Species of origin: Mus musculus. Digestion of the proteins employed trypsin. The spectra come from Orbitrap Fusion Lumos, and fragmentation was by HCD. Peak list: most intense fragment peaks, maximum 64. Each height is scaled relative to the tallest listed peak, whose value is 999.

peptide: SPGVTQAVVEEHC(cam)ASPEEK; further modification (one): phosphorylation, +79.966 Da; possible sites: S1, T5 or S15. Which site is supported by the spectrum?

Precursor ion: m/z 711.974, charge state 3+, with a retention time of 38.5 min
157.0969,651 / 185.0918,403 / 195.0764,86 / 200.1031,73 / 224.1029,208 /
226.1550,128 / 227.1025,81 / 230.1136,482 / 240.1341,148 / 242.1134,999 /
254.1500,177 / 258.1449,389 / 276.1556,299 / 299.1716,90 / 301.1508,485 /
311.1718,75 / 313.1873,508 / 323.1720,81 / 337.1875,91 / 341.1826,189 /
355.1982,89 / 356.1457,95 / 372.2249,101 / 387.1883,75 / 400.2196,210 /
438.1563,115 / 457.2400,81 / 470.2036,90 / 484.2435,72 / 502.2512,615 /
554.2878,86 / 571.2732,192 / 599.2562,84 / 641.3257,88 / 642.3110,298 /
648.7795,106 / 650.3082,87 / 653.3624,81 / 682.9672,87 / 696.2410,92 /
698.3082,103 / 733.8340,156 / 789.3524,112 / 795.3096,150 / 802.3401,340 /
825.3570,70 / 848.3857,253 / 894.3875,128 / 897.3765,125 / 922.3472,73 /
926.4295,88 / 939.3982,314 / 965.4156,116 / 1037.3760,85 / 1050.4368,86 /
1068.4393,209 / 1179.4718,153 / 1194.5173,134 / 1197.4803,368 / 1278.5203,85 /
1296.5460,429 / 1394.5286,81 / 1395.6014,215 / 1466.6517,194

Localized to S15: SPGVTQAVVEEHC(cam)AS(ph)PEEK. The ions b7 at 641.3257, y8 at 1037.3760 and y11 at 1394.5286 fit S15 and not T5. The fragment evidence, b2 at 185.0918, b3 at 242.1134 and b4 at 341.1826, agrees with S15 but not with S1.

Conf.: confident
Matched peaks: 242.1134 -> b3, 157.0969 -> a2, 502.2512 -> y4, 313.1873 -> a4, 301.1508 -> int TQA, 230.1136 -> int TQ, 1296.5460 -> y11-H3PO4, 185.0918 -> b2, 258.1449 -> y2-H2O, 1197.4803 -> y10-H3PO4, 802.3401 -> y7-H3PO4, 939.3982 -> y8-H3PO4, 276.1556 -> y2, 642.3110 -> y6-H3PO4, 848.3857 -> y15-H3PO4++, 400.2196 -> int VTQA, 1068.4393 -> y9-H3PO4, 224.1029 -> b3-H2O, 1466.6517 -> y13-H3PO4, 571.2732 -> y5-H3PO4, 341.1826 -> b4, 254.1500 -> int PGV, 733.8340 -> y13-H3PO4++, 897.3765 -> y15++, 648.7795 -> y11-H3PO4++, 698.3082 -> y12-H3PO4++, 356.1457 -> int PEE, 470.2036 -> y8-H3PO4++, 299.1716 -> int QAV, 355.1982 -> int PGVT, 641.3257 -> b7, 926.4295 -> y17-H3PO4++, 682.9672 -> y18+++, 1037.3760 -> y8, 323.1720 -> b4-H2O, 1394.5286 -> y11, 227.1025 -> int PE, 387.1883 -> y3-H2O, 200.1031 -> int QA, 484.2435 -> y4-H2O